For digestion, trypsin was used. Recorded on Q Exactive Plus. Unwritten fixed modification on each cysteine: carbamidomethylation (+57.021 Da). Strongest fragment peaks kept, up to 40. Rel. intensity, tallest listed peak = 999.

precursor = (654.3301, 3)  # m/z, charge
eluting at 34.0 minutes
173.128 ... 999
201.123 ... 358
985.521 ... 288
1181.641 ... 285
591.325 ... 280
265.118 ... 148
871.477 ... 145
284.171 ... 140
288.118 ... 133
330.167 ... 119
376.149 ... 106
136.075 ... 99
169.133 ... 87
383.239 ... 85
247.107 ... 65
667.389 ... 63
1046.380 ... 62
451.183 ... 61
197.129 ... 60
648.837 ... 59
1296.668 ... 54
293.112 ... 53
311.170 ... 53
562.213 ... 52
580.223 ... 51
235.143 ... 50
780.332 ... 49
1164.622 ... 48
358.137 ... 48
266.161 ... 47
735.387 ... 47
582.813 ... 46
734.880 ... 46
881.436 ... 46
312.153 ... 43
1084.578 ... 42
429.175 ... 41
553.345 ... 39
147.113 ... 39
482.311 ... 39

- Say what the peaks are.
    147.113 y1 +K
  284.171 y2 +H
  383.239 y3 +V
  482.311 y4 +V
  553.345 y5 +A
  667.389 y6 +N
  871.477 y8 +GF
  985.521 y9 +N
  1181.641 y11 +PV
  591.325 y11²⁺
  1296.668 y12 +D
  648.837 y12²⁺
  734.880 y14²⁺ +TA
  201.123 b2 +TV
  330.167 b3 +E
  266.161 y2-H2O
  1164.622 y11-NH3
  582.813 y11-NH3²⁺
  312.153 b3-H2O
  173.128 a2
  169.133 PV-CO internal
  197.129 PV internal
  247.107 YT-H2O internal
  265.118 YT internal
  288.118 TAD internal
  293.112 EY internal
  311.170 PVN internal
  451.183 YTAD internal
  136.075 imm(Y)
  735.387 y14²⁺+i

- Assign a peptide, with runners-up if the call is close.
  TVEYTADPVNGFNAVVHK
Assignment confidence: 99%
Other candidates: none close

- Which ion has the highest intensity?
  At m/z 173.128 the ion is a2, which denotes the first 2 residues (TV), charge 1+, minus CO.